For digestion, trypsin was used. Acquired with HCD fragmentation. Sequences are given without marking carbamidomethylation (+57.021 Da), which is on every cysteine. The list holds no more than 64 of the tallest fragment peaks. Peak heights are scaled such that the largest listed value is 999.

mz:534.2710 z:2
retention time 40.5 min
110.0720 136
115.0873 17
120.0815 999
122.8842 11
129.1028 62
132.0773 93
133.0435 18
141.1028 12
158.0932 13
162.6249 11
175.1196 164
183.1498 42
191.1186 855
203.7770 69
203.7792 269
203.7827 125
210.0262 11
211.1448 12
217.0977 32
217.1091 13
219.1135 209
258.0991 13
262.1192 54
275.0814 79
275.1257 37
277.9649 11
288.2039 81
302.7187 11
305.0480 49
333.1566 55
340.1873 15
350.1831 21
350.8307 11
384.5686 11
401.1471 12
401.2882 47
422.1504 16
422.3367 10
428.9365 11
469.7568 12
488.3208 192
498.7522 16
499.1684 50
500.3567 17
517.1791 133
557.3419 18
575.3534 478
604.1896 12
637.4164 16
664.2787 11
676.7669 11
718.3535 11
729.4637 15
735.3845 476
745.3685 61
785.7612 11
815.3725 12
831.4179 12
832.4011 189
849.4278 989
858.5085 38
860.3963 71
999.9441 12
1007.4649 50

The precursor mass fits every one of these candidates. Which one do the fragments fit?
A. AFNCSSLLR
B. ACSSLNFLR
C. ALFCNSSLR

Result: A, AFNCSSLLR. Matches among the b and y ions: 10 for A, 3 for B and 3 for C.

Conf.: near certain
Matched peaks: 120.0815 = F immonium, 133.0435 = C(cam) immonium, 158.0932 = y1-NH3, 175.1196 = y1, 191.1186 = a2, 219.1135 = b2, 262.1192 = int. FN, 275.0814 = int. NC, 288.2039 = y2, 333.1566 = b3, 401.2882 = y3, 422.1504 = int. FNC, 488.3208 = y4, 498.7522 = y8(2+), 557.3419 = y5-H2O, 575.3534 = y5, 718.3535 = y6-NH3, 735.3845 = y6, 831.4179 = y7-H2O, 832.4011 = y7-NH3, 849.4278 = y7